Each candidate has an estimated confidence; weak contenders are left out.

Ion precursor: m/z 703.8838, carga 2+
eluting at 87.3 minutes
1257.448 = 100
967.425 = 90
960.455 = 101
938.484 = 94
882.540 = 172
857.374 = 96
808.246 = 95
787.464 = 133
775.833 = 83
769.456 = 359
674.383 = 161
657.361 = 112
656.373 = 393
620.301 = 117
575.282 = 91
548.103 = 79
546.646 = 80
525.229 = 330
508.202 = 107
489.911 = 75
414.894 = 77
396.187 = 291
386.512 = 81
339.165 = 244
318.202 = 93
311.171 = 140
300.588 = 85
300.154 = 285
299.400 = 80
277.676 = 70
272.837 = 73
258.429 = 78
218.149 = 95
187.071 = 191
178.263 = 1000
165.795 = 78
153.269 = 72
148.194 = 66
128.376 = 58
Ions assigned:
218.149	y2 +AK
674.383	y6
787.464	y7 +L
620.301	b6
656.373	y6-H2O
657.361	y6-NH3
769.456	y7-H2O
Best match: VTFNSALAQKEAK
Probability correct: 90%
Mods: none | Molecular formula: C62H103N17O20 | Mass error: -2.5 ppm | Bond coverage: 3 of 12 | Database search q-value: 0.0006 | Observed mass: 1405.753 Da | Order taken from the database: V1-A6, A8-E11, A12-K13

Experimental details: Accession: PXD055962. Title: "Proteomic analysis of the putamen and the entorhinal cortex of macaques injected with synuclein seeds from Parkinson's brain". Conditions of this sample: organism: Papio (baboon). The proteins had been digested by trypsin. Spectra from Orbitrap Fusion Lumos, fragmentation method HCD.